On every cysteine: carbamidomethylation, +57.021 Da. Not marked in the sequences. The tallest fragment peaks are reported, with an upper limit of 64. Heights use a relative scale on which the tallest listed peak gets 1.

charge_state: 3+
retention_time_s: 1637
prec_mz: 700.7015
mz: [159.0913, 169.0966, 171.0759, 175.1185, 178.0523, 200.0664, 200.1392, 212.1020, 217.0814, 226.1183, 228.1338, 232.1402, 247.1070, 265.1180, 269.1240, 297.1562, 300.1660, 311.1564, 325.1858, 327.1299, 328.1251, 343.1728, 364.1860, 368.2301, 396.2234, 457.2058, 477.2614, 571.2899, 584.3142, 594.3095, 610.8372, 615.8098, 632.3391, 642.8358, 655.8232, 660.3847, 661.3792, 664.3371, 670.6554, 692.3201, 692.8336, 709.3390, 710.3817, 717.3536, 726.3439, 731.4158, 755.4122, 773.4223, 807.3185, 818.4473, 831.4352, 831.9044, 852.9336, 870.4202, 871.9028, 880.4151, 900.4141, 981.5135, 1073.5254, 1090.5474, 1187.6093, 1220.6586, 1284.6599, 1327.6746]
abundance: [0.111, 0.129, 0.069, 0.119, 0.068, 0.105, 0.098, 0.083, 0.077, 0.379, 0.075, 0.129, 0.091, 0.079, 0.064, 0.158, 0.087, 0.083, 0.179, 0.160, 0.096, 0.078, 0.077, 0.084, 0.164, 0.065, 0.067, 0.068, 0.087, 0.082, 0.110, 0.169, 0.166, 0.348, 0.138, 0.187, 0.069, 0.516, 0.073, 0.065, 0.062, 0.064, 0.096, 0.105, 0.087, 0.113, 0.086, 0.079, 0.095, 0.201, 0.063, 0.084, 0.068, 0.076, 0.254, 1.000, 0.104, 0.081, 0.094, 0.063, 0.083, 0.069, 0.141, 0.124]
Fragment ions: no ion series assigned
ID: not identified

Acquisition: Protease used: trypsin. Instrument: Q Exactive (fragmentation by HCD).